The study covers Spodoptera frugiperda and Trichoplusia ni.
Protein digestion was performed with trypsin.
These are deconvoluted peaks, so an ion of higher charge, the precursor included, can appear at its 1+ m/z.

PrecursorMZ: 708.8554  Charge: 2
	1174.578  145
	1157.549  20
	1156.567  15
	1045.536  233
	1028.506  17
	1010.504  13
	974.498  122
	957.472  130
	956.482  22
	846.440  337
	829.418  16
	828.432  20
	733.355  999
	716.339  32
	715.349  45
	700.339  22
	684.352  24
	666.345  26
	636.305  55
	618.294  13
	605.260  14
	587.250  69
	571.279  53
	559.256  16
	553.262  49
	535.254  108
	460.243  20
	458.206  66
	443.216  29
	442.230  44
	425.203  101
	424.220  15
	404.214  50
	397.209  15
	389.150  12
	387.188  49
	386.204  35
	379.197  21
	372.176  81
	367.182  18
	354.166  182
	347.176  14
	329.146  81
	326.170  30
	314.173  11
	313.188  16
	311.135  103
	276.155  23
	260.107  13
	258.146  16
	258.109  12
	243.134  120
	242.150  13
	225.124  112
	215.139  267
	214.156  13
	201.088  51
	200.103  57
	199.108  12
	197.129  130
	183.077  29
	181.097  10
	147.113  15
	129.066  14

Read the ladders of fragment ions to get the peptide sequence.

At charge 2+, a precursor m/z of 708.8554 gives a neutral mass of 1415.696 Da.

Start at 19.018 (water plus a proton) and follow the y series from the C-terminus:
y1 147.113: +128.095 = K
y2 276.155: +129.042 = E
y3 404.214: +128.059 = Q
y4 535.254: +131.040 = M
y5 636.305: +101.051 = T
y6 733.355: +97.050 = P
y7 846.440: +113.085 = L/I
y8 974.498: +128.058 = Q
y9 1045.536: +71.038 = A
y10 1174.578: +129.042 = E
Mass difference, last y ion to MH+: 242.13 = a gap, perhaps E + L/I, or K + N

b-ion ladder, read starting at the N-terminus, from a single proton (1.007):
b2 243.134: +242.127 = a gap, perhaps E + L/I, or K + N
b3 372.176: +129.042 = E
b4 443.216: +71.040 = A
b6 684.352: +241.136 = a gap, perhaps L/I + Q

Result: {242.127}EAQLPTMQEK, incomplete where a mass is shown. Any L could be I.

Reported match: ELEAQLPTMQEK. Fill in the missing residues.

The gap of 242.127 is EL, calculated 242.127.
Its calculated mass is 1415.697 Da, and the precursor gives 1415.696.

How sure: confident
Peak assignments: 147.113 -> y1 | 276.155 -> y2 | 404.214 -> y3 | 535.254 -> y4 | 636.305 -> y5 | 733.355 -> y6 | 367.182 -> y6^2 | 846.440 -> y7 | 974.498 -> y8 | 1045.536 -> y9 | 1174.578 -> y10 | 243.134 -> b2 | 372.176 -> b3 | 443.216 -> b4 | 684.352 -> b6 | 258.146 -> y2-H2O | 386.204 -> y3-H2O | 387.188 -> y3-NH3 | 618.294 -> y5-H2O | 715.349 -> y6-H2O | 828.432 -> y7-H2O | 829.418 -> y7-NH3 | 956.482 -> y8-H2O | 957.472 -> y8-NH3 | 1028.506 -> y9-NH3 | 1156.567 -> y10-H2O | 1157.549 -> y10-NH3 | 225.124 -> b2-H2O | 354.166 -> b3-H2O | 425.203 -> b4-H2O | 553.262 -> b5-H2O | 666.345 -> b6-H2O | 215.139 -> a2 | 700.339 -> parent-NH3^2 | 181.097 -> int(PT-H2O) | 183.077 -> int(EA-H2O) | 199.108 -> int(PT) | 200.103 -> int(AQ) | 201.088 -> int(EA) | 214.156 -> int(QL-CO) | 242.150 -> int(QL) | 258.109 -> int(QE) | 260.107 -> int(MQ) | 311.135 -> int(EAQ-H2O) | 313.188 -> int(AQL) | 314.173 -> int(LEA) | 329.146 -> int(EAQ) | 389.150 -> int(MQE) | 442.230 -> int(LEAQ) | 458.206 -> int(PTMQ) | 587.250 -> int(PTMQE)